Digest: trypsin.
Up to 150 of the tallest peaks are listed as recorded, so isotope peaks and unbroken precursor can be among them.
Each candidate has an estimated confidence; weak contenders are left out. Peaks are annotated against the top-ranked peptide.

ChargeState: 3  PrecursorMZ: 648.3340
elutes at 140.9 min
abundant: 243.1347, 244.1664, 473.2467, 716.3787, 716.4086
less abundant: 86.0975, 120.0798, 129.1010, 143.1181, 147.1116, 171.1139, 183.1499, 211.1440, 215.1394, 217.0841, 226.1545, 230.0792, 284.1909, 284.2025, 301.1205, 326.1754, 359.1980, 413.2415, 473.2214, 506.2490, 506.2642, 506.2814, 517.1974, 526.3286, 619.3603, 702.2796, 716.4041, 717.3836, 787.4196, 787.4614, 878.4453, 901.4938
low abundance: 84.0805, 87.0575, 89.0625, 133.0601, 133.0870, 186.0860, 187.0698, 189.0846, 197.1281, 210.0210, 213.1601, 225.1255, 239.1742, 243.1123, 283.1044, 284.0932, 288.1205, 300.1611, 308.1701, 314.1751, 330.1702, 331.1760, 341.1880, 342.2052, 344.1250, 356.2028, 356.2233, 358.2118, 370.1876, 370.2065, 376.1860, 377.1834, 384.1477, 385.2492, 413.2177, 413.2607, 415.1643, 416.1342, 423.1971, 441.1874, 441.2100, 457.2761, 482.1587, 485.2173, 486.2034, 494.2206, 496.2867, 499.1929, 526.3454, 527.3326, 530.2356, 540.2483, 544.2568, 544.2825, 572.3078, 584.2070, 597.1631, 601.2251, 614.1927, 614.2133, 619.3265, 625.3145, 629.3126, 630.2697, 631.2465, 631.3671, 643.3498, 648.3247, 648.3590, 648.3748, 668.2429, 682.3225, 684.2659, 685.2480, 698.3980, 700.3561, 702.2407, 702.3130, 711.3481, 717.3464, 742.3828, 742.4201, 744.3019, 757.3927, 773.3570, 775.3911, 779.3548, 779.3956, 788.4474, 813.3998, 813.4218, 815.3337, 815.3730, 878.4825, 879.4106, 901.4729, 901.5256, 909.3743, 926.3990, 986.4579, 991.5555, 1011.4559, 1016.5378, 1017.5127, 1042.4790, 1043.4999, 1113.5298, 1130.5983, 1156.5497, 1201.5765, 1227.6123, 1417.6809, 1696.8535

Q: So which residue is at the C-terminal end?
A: Lysine, written K.

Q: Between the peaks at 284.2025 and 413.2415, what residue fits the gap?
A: Between the peaks lies a gap of 129.0390, matching glutamate (E), for which the residue mass is 129.0426.

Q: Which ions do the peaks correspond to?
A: y1 +K at 147.1116, y2 +P at 244.1664, y3 +D at 359.1980, y4 +F at 506.2642, y5 +I at 619.3603, y6 +P at 716.4041, y7 +A at 787.4196, y8 +N at 901.4729, y9 +D at 1016.5378, y10 +N at 1130.5983, y11 +A at 1201.5765, y13 +TD at 1417.6809, b2 +AV at 171.1139, b3 +I at 284.2025, b4 +E at 413.2415, b5 +I at 526.3286, b7 +TD at 742.3828, b8 +A at 813.4218, b10 +ND at 1042.4790, b11 +N at 1156.5497, b12 +A at 1227.6123, y1-H2O at 129.1010, y2-H2O at 226.1545, y3-H2O at 341.1880, y6-H2O at 698.3980, y10-NH3 at 1113.5298, y13-H2O++ at 700.3561, y14-NH3++ at 757.3927, y16-NH3++ at 878.4453, a2 at 143.1181, a4 at 385.2492, p+++ at 648.3247, internal-TDA at 288.1205, internal-DAN at 301.1205, internal-ITD at 330.1702, internal-VIE at 342.2052, internal-NDN at 344.1250, internal-IEI at 356.2233, internal-PIF at 358.2118, internal-IFD at 376.1860, internal-ANDN at 415.1643, internal-IEIT at 457.2761, internal-PIFD at 473.2467, immonium K-NH3 at 84.0805, immonium L/I at 86.0975, immonium N at 87.0575, immonium F at 120.0798, b5 isotope at 527.3326, b10 isotope at 1043.4999

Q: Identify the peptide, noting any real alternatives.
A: AVIEITDANDNAPIFDPK, high